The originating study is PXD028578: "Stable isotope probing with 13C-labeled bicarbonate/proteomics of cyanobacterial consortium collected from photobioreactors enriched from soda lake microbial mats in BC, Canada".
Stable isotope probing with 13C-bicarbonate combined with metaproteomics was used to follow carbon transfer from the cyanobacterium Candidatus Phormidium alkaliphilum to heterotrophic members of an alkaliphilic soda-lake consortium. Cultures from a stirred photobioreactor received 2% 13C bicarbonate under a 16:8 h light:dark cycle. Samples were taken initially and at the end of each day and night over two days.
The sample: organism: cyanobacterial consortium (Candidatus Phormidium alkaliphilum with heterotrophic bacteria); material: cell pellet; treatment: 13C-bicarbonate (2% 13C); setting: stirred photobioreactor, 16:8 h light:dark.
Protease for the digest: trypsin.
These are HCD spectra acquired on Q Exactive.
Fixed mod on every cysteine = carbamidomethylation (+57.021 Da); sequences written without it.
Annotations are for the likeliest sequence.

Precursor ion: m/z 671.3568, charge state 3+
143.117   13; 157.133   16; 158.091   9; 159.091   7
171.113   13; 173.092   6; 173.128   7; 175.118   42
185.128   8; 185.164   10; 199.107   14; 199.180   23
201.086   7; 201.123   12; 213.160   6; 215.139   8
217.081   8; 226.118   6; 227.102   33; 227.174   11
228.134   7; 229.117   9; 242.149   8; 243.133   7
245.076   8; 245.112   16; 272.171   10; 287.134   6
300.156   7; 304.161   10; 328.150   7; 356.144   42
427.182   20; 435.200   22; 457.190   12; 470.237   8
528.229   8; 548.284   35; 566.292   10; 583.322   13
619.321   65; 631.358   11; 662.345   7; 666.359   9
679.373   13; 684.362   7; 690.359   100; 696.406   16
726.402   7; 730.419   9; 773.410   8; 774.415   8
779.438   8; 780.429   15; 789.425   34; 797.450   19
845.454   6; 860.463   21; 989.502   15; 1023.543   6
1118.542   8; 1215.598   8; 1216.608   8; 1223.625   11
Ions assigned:
175.12 → y1
304.16 → y2
435.20 → y3
548.28 → y4
619.32 → y5
690.36 → y6
789.43 → y7
860.46 → y8
989.50 → y9
1118.54 → y10
1215.60 → y11
227.17 → b2
583.32 → b5
696.41 → b6
797.45 → b7
1023.54 → b9
1223.63 → b11
158.09 → y1-NH3
287.13 → y2-NH3
566.29 → b5-NH3
679.37 → b6-NH3
779.44 → b7-H2O
780.43 → b7-NH3
199.18 → a2
143.12 → AV-CO internal
157.13 → AL-CO internal
171.11 → AV internal
173.09 → EA-CO internal
185.13 → AL internal
199.11 → TP internal
201.09 → EA internal
215.14 → IT internal
227.10 → PE internal
228.13 → LN internal
242.15 → QI internal
300.16 → EAV internal
328.15 → TPE internal
356.14 → PEE internal
427.18 → PEEA internal
457.19 → TPEE internal
470.24 → LNNQ internal
1216.61 → y11 iso1
ID: LLNNQITPEEAVAALMER, high, 99%
Modifications: none
Chemical formula: C86H146N24O29S
Precursor error: +3.8 ppm
Matched intensity: 80%
Backbone bonds with an ion: 14 of 17
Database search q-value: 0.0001
Observed mass: 2011.049 Da